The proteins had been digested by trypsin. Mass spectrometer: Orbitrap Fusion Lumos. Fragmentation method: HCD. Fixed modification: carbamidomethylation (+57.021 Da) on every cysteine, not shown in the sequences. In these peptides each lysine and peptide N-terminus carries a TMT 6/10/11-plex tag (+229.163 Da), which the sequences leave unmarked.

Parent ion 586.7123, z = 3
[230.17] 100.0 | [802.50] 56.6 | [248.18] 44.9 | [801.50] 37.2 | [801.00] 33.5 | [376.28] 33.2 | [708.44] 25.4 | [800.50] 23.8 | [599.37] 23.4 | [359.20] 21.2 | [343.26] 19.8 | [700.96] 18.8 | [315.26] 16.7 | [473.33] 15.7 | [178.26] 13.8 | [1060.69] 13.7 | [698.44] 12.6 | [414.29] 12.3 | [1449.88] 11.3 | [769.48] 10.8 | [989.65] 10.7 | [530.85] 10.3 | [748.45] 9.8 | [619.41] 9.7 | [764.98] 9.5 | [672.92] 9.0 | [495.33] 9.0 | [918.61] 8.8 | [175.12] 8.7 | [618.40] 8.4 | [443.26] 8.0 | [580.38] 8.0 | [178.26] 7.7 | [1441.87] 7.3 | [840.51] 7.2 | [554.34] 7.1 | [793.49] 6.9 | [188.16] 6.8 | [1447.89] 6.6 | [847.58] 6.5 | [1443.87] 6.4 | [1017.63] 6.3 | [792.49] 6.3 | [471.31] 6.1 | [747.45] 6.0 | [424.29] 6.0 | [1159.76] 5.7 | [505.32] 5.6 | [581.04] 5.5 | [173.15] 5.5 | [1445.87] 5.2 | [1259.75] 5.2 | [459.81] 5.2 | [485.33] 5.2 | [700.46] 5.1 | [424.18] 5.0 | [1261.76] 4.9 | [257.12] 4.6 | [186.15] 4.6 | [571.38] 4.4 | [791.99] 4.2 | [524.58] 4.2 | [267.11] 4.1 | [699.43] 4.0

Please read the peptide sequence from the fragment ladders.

The precursor's neutral mass is 1757.115 Da, given m/z 586.7123 and charge 3+.

Reading the y ions from the C-terminus, with water plus a proton (19.018) as the start:
y1 376.28: +357.26 = K(+229.16)
y3 847.58: +471.30 = tentatively K(+229.16) + N, order unknown
y4 918.61: +71.03 = A
y5 989.65: +71.04 = A
y6 1060.69: +71.04 = A
y7 1159.76: +99.07 = V
Beyond the last y ion, up to the whole peptide (MH+): 598.36 = an unresolved gap

From a start of one proton (1.007), the b ions read from the N-terminal end:
b1 343.26: +342.25 = L/I with the terminal +229.16
b2 414.29: +71.03 = A
b3 471.31: +57.02 = G
b4 599.37: +128.06 = Q
b5 698.44: +99.07 = V
b6 769.48: +71.04 = A
b7 840.51: +71.03 = A

These steps get as far as LAGQVAAA<471.30>K, leaving the gaps open. Mass does not tell L from I, so L stands for either.

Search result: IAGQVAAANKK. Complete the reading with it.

NK[TMT6plex] weighs 471.301, for the gap of 471.30.
The whole peptide comes to 1757.113 Da, against 1757.115 measured.

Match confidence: 0.99
Annotated peaks: y1 376.28 | y3 847.58 | y3++ 424.29 | y4 918.61 | y4++ 459.81 | y5 989.65 | y5++ 495.33 | y6 1060.69 | y6++ 530.85 | y7 1159.76 | y7++ 580.38 | y9++ 672.92 | y10++ 708.44 | b1 343.26 | b2 414.29 | b3 471.31 | b4 599.37 | b5 698.44 | b6 769.48 | b7 840.51 | a1 315.26 | a4 571.38 | precursor-NH3+++ 581.04 | AGQ internal 257.12 | intact tag 230.17